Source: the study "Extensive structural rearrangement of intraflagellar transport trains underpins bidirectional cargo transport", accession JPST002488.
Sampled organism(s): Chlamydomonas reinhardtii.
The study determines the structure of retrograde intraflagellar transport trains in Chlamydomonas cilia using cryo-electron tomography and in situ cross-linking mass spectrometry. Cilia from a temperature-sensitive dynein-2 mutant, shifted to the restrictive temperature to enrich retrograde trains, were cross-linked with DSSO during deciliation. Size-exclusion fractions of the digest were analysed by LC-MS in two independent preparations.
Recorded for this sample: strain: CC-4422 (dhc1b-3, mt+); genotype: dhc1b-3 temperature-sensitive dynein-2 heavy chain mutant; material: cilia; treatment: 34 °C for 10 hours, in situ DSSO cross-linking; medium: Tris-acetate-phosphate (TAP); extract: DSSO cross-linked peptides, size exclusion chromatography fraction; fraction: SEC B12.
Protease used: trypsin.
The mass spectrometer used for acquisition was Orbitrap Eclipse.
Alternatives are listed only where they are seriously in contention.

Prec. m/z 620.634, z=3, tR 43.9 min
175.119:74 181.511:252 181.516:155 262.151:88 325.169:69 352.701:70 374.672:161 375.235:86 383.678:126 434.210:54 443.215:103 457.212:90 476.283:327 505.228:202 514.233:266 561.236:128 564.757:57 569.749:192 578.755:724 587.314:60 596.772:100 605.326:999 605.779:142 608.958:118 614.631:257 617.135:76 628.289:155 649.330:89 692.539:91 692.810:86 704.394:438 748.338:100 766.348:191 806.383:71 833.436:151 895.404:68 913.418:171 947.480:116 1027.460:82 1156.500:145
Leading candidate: EHRLDDFNEVETLSR
Confidence: 99%
PTMs: none
Intensity explained: 80%
Protein match: PAS domain-containing protein (CHLRE_13g586700v5, A0A2K3D0S4)
Protein's organism: Chlamydomonas reinhardtii
Observed mass: 1858.880 Da
Order not shown by the fragments: E1-D6
Fragment matches:
175.119	y1
262.151	y2
375.235	y3
476.283	y4
605.326	y5
704.394	y6
352.701	y6++
833.436	y7
947.480	y8
766.348	b6
383.678	b6++
913.418	b7
457.212	b7++
1027.460	b8
514.233	b8++
1156.500	b9
578.755	b9++
628.289	b10++
692.810	b11++
587.314	y5-H2O
596.772	y10-NH3++
748.338	b6-H2O
374.672	b6-H2O++
895.404	b7-H2O
505.228	b8-H2O++
569.749	b9-H2O++
614.631	precursor-H2O+++